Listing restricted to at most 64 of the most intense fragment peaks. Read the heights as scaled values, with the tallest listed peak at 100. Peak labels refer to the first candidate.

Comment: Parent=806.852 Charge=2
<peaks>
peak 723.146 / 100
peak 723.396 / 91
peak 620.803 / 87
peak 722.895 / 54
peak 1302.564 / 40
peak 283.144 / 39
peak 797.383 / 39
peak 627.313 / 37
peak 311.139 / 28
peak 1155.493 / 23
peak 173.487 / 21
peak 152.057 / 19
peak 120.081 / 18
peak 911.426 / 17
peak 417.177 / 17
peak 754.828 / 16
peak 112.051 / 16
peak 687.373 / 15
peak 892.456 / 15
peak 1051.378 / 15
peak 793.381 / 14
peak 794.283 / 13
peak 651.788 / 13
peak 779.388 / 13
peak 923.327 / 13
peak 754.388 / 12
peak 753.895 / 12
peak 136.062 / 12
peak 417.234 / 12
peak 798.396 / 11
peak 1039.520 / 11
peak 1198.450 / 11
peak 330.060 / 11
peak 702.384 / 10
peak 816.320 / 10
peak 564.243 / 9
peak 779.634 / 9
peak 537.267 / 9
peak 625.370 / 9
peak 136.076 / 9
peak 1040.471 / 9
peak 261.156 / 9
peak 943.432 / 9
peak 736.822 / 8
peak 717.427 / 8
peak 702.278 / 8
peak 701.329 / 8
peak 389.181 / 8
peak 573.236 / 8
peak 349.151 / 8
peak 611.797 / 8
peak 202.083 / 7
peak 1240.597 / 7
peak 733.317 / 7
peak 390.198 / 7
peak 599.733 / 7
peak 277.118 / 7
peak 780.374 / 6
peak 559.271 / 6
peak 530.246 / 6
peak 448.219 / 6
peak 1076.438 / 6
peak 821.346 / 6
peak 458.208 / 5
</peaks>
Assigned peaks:
ion	m/z
y(10)	1302.564
a(2)	283.144
y(6)	797.383
b(2)	311.139
y(9)	1155.493
imm. F	120.081
y(7)	911.426
y(10)++	651.788
b(6)	816.320
y(4)	537.267
imm. Y	136.076
y(8)	1040.471
y(2)	261.156
b(5)	702.278
b(4)	573.236
y(11)++	733.317
y(3)	390.198
b(8)	1076.438
b(3)	458.208
Assignment: FYFDENPYFENK
Match confidence: high
PTMs: none | Elemental formula: C78H97N15O23 | Calculated mass: 1611.6882 Da | Intensity explained: 28% | Backbone bonds with an ion: 9 of 11 | Specificity: one end was not made by the enzyme | Stretches of unproven order: P7-Y8, N11-K12

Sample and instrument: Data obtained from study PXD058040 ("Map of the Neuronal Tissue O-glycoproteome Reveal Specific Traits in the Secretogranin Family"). In terms of species, the sample is from Homo sapiens. Proteins were subjected to digestion with trypsin. The peptide ions were fragmented by HCD; the mass spectrometer was Orbitrap Fusion.